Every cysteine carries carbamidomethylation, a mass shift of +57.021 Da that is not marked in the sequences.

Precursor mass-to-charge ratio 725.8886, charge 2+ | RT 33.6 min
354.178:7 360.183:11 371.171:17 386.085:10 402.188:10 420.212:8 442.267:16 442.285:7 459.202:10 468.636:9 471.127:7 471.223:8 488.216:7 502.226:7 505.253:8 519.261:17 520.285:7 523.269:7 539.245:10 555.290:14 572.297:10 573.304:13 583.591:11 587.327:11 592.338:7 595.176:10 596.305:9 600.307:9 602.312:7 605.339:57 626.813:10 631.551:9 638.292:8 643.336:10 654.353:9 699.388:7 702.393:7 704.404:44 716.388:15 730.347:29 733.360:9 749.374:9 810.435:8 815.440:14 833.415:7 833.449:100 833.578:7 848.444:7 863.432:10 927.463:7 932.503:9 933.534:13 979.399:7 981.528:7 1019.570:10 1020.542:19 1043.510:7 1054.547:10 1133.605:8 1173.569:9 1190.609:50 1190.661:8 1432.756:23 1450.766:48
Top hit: FLGNSVEVYPLGR [almost certain]
Modified residues: none | Chemical formula: C67H103N17O19 | Monoisotopic mass: 1449.7616 Da | Mass error: +0.7 ppm | Matched intensity: 48% | Stretches of unproven order: F1-L2, P10-R13
Ion assignments: 442.285 y(4) | 502.226 b(5)-17 | 519.261 b(5) | 600.307 b(6)-18 | 605.339 y(5) | 643.336 y(12)-18^2+ | 704.404 y(6) | 730.347 b(7)-17 | 815.440 y(7)-18 | 833.449 y(7) | 932.503 y(8) | 1019.570 y(9) | 1133.605 y(10) | 1173.569 y(11)-17 | 1190.609 y(11) | 1450.766 parent

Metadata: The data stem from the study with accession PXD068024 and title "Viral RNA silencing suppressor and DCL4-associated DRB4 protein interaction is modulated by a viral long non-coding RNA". The sample material stems from Nicotiana benthamiana. Experimental condition: material: leaf; treatment: TurboID-EYFP-p14 (bait); extract: streptavidin enrichment of biotinylated proteins; dose: 200 µM biotin; time: 40 h post-infiltration plus 6 h biotin; method: timsTOF Pro 2, DDA. Proteins were proteolysed with trypsin.